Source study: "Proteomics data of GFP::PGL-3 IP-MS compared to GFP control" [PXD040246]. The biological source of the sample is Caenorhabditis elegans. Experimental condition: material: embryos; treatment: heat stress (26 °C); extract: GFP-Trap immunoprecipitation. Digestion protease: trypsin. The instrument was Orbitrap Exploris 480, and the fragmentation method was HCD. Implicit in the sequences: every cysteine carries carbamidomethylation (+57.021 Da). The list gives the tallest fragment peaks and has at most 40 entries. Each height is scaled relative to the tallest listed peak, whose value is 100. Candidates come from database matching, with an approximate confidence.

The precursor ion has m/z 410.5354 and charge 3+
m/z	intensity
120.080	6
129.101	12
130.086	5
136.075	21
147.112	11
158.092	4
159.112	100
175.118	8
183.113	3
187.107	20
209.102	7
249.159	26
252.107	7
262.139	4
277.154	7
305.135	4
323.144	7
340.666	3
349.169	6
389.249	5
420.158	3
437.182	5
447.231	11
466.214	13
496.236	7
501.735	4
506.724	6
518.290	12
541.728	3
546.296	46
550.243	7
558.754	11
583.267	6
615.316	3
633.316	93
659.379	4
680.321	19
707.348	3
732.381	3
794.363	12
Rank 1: INAHNPSFSDK
Reliability: 0.99
Formula: C53H80N16O18
Calculated monoisotopic mass: 1228.5836 Da
Cleavages seen: 10 of 10
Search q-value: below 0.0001
Protein's organism: Caenorhabditis elegans
Peak identities: 680.321 = y6, 466.214 = y8++, 794.363 = y7, 129.101 = y1-H2O, 558.754 = y10++, 147.112 = y1, 323.144 = internal NAH, 550.243 = y10-NH3++, 496.236 = y4, 120.080 = Imm-F, 349.169 = y3, 583.267 = y5, 130.086 = y1-NH3, 501.735 = y9++, 262.139 = y2, 340.666 = y6++